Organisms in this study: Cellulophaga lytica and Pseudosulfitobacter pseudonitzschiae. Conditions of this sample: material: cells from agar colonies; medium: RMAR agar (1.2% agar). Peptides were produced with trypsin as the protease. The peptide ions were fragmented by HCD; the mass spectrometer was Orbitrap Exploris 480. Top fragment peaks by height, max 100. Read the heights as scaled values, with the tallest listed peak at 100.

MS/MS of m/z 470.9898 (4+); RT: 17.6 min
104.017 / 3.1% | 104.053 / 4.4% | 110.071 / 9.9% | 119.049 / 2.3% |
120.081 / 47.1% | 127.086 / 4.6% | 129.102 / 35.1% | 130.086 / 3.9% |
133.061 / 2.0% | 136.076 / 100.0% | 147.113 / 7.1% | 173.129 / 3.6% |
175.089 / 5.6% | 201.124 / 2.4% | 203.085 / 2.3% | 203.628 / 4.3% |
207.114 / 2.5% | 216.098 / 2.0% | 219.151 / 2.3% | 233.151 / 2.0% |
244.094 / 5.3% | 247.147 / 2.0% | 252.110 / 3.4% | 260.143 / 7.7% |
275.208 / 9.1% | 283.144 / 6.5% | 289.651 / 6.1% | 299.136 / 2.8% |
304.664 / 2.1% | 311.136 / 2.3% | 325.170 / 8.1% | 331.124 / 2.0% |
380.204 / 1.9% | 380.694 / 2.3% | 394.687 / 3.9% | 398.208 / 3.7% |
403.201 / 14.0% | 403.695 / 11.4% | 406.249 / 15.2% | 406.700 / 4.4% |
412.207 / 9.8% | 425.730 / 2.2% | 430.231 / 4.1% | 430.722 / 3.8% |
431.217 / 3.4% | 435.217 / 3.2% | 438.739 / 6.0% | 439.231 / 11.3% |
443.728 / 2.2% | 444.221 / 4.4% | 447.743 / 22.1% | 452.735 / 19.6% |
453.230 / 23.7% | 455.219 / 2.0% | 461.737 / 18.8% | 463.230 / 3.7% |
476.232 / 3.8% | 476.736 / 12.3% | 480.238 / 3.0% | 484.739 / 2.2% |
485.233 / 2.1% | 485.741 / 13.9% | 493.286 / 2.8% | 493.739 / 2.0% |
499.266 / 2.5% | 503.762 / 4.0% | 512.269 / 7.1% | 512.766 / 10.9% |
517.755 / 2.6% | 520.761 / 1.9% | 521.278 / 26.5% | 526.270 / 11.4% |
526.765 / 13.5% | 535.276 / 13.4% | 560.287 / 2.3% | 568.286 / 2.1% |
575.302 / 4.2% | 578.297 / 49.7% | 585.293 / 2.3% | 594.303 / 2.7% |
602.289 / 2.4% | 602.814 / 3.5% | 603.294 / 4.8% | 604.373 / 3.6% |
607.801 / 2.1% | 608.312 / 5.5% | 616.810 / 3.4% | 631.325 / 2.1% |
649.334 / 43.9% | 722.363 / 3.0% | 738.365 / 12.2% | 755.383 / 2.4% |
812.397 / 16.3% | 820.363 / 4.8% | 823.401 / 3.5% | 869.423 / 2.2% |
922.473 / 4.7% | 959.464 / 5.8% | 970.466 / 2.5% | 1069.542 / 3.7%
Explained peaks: 147.11 = y1+ | 275.21 = y2+ | 406.25 = y3+ | 203.63 = y3++ | 521.28 = y4+ | 578.30 = y5+ | 289.65 = y5++ | 649.33 = y6+ | 325.17 = y6++ | 812.40 = y7+ | 406.70 = y7++ | 959.46 = y8+ | 480.24 = y8++ | 252.11 = b2+ | 380.20 = b3+ | 493.29 = b4+ | 247.15 = b4++ | 608.31 = b5+ | 304.66 = b5++ | 722.36 = b6+ | 823.40 = b7+ | 412.21 = b7++ | 922.47 = b8+ | 461.74 = b8++ | 1069.54 = b9+ | 535.28 = b9++ | 616.81 = b10++ | 435.22 = b11+++ | 129.10 = y1-H2O+ | 130.09 = y1-NH3+ | 560.29 = y5-H2O+ | 631.33 = y6-H2O+ | 520.76 = y9-H2O++ | 403.20 = b7-H2O++ | 403.70 = b7-NH3++ | 452.74 = b8-H2O++ | 453.23 = b8-NH3++ | 526.27 = b9-H2O++ | 526.77 = b9-NH3++ | 607.80 = b10-H2O++ | 173.13 = int(TV-CO) | 201.12 = int(TV) | 216.10 = int(NT) | 244.09 = int(AGD) | 260.14 = int(MK) | 283.14 = int(FY-CO) | 311.14 = int(FY) | 331.12 = int(DNT) | 104.05 = M immonium | 110.07 = H immonium | 120.08 = F immonium | 136.08 = Y immonium
Call: HNKIDNTVFYAGDMKK
Confidence: confident, 99%
PTMs: none
Intensity explained: 74%
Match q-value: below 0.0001
Protein match: RNA methyltransferase, TrmA family (Celly_0231, F0RH28)
Taxon: Cellulophaga lytica
Order not shown by the fragments: H1-N2